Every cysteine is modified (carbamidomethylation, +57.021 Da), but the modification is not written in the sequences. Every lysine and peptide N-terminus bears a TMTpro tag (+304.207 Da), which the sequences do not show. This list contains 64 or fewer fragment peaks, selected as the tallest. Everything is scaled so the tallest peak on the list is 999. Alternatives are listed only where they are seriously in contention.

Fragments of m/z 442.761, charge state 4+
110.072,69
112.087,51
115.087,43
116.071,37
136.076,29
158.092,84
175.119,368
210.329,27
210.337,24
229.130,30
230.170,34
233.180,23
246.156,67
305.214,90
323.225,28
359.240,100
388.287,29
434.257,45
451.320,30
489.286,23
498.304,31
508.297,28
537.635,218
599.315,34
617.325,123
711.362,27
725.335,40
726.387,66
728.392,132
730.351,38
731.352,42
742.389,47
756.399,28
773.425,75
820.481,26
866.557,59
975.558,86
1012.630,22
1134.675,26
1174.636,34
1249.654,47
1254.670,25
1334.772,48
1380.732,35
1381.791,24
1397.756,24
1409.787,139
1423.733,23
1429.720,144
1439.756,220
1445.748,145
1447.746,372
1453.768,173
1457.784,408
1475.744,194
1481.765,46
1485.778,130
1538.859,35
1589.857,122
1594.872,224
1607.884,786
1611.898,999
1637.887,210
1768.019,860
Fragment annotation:
175.119,y1
246.156,y2
359.240,y3
617.325,y5
773.425,y6
1334.772,y8
434.257,b1
866.557,b2
498.304,b3++
1409.787,b6
508.297,b7+++
158.092,y1-NH3
229.130,y2-NH3
599.315,y5-H2O
756.399,y6-NH3
1134.675,b4-NH3
1381.791,a6
1768.019,prec
112.087,immonium R-NH3
305.214,intact tag
Match: EKEREEIAR - 99%
Modified residues: only the fixed ones | Elemental formula: C63[13C]14H132N18[15N]4O24 | Matched intensity: 29% | Organism: Python bivittatus | Neutral mass: 1767.015 Da

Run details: Sample: Python bivittatus. The sample: material: heart ventricle tissue; mixed: pooled feeding timepoints (TMT multiplex). Enzymatic digestion was performed using trypsin. MS used: Q Exactive HF-X. Multiply charged fragments may be listed at their singly charged m/z, since the data were charge-deconvoluted.